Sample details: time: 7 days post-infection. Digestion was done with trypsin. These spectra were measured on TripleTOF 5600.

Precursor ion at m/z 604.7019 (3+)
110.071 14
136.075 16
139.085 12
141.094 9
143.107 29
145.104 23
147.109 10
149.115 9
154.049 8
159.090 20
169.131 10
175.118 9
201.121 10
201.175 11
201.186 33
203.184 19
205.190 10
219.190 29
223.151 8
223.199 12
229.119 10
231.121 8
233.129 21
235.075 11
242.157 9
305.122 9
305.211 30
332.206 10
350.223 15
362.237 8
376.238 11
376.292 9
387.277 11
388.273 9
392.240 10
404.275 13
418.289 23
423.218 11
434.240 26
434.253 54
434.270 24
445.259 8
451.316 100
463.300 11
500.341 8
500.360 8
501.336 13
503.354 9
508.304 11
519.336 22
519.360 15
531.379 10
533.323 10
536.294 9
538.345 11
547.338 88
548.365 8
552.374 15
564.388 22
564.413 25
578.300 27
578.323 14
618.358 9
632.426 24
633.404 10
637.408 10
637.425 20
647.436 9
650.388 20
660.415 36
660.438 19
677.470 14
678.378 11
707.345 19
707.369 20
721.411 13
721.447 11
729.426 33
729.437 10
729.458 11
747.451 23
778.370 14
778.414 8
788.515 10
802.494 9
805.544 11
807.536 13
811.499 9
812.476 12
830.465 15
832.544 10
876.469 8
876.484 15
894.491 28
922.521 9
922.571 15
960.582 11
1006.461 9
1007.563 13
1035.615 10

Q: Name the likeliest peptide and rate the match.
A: (+304.21)-ELISM(+15.99)IQILK(+304.21) (99%)

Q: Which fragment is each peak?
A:
| m/z | ion |
|---|---|
| 451.316 | y1 +K(+304.21) |
| 805.544 | y4 +QIL |
| 633.404 | y8^2+ |
| 434.253 | b1 +(+304.21)-E |
| 547.338 | b2 +L |
| 660.415 | b3 +I |
| 747.451 | b4 +S |
| 894.491 | b5 +M(+15.99) |
| 1007.563 | b6 +I |
| 788.515 | y4-17 |
| 729.437 | b4-18 |
| 876.484 | b5-18 |
| 519.336 | a2 |
| 632.426 | a3 |
| 305.211 | whole tag |

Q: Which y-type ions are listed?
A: y1, y4 and y8.

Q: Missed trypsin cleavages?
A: No missed cleavages.

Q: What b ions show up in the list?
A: b1, b2, b3, b4, b5 and b6.